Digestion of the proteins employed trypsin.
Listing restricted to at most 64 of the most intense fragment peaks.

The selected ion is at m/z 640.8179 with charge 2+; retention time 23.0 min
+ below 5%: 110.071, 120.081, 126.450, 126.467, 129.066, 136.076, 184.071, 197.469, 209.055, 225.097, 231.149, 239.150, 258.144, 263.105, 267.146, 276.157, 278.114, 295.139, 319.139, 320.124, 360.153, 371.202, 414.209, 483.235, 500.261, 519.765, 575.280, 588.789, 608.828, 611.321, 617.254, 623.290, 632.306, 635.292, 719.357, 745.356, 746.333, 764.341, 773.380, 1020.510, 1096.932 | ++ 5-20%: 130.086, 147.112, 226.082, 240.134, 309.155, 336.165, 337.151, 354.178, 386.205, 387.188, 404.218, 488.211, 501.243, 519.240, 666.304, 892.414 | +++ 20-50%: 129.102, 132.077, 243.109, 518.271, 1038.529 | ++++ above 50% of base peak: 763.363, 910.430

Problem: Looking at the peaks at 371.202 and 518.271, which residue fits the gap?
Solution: A residue mass of 147.068, that of phenylalanine (F), matches the observed gap of 147.069.

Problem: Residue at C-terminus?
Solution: K = lysine.

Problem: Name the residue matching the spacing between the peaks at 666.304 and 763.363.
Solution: Here the gap is 97.059, a match for proline (P) with its residue mass of 97.053.

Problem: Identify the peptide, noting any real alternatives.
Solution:
  NQKFPFDQEK (confidence 99%)

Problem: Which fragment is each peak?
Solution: 120.081 (Imm-F); 129.102 (y(1)-H2O+); 130.086 (y(1)-NH3+); 147.112 (y(1)+); 225.097 (b(2)-H2O+); 226.082 (b(2)-NH3+); 243.109 (b(2)+); 258.144 (y(2)-H2O+); 276.157 (y(2)+); 354.178 (b(3)-NH3+); 360.153 (int(PFD)); 371.202 (b(3)+); 386.205 (y(3)-H2O+); 387.188 (y(3)-NH3+); 404.218 (y(3)+); 488.211 (int(PFDQ)); 500.261 (b(4)-H2O+); 501.243 (b(4)-NH3+); 518.271 (b(4)+); 519.240 (y(4)+); 519.765 (y(8)++); 575.280 (y(9)-NH3++); 617.254 (int(PFDQE)); 632.306 (precursor-NH3++); 666.304 (y(5)+); 745.356 (b(6)-NH3+); 746.333 (y(6)-NH3+); 763.363 (y(6)+); 892.414 (y(7)-H2O+); 910.430 (y(7)+); 1020.510 (y(8)-H2O+); 1038.529 (y(8)+)

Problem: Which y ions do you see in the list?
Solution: y1, y2, y3, y4, y5, y6, y7 and y8.